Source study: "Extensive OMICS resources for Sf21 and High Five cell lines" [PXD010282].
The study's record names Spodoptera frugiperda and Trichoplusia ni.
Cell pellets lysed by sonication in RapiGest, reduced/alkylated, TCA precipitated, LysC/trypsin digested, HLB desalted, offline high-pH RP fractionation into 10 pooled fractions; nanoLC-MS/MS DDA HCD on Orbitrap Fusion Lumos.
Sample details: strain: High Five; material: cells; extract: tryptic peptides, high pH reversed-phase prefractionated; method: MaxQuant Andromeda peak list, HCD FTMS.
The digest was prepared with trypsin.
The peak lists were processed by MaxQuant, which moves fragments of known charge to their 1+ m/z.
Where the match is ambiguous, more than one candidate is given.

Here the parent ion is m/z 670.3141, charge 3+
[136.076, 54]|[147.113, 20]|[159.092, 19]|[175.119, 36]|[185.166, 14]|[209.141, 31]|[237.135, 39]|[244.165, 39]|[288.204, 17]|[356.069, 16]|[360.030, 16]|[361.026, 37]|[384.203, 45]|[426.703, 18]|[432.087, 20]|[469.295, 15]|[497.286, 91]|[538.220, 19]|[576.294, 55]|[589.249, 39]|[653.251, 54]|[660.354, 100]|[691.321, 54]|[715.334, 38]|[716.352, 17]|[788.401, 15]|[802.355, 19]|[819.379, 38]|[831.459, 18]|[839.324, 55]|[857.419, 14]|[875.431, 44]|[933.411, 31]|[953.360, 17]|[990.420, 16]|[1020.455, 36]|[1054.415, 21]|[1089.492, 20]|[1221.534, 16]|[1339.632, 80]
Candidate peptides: {"HVFIYQSNSNQDC[+57.0215]QLR": 0.99}
Modifications: carbamidomethylation on C13; Elemental formula: C85H129N27O28S; Error: -0.8 ppm; Backbone bonds with an ion: 13 of 15; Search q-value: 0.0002; Organism: Trichoplusia ni; Measured neutral mass: 2007.920 Da; Order not shown by the fragments: H1-V2, C13-Q14
Fragment ions:
b5	660.35
b4	497.29
y4	576.29
y5	691.32
immonium Y	136.08
b3	384.20
b7	875.43
b2	237.14
y6	819.38
y1	175.12
y8	1020.46
a2	209.14
y7	933.41
y6-NH3	802.36
y2	288.20
y10	1221.53
a4	469.30
b6	788.40